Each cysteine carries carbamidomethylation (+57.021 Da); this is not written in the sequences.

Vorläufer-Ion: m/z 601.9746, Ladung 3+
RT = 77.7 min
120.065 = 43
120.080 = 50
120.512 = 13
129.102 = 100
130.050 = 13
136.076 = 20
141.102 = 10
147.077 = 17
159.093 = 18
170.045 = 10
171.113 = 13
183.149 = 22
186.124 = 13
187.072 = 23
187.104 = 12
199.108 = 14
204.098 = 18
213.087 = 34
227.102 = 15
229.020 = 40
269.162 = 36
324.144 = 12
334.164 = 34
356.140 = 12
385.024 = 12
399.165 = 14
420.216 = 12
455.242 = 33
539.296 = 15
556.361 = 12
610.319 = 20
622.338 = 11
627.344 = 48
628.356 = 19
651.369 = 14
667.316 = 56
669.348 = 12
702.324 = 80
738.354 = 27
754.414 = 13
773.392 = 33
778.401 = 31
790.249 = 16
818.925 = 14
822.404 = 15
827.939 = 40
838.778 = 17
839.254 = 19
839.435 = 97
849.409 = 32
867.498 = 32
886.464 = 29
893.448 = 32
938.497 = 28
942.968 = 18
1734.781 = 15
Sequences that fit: {"KVDVNAPDVQAPDWHL": "90%"}
Chemical formula: C81H122N22O25
Calculated monoisotopic mass: 1802.8951 Da
Bond coverage: 7 of 15
Protein match: Neuroblast differentiation-associated protein AHNAK (AHNAK, Q09666)
Organism: Homo sapiens
Measured neutral mass: 1802.902 Da
Labelled peaks: 159.093 = W immonium, 269.162 = y2, 334.164 = y5 2+, 399.165 = internal PDW, 420.216 = b8 2+, 455.242 = y3, 610.319 = b6-NH3, 627.344 = b6, 667.316 = y5, 738.354 = y6, 822.404 = b8-NH3, 839.435 = b8, 938.497 = b9

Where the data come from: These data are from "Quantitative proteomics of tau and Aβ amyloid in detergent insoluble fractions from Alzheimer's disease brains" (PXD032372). Species sampled: Homo sapiens. The sample: material: frontal cortex; clinical group: Alzheimer's disease. Proteolysis was carried out with Lys-N. Fragmentation by HCD; spectra measured on Orbitrap Eclipse.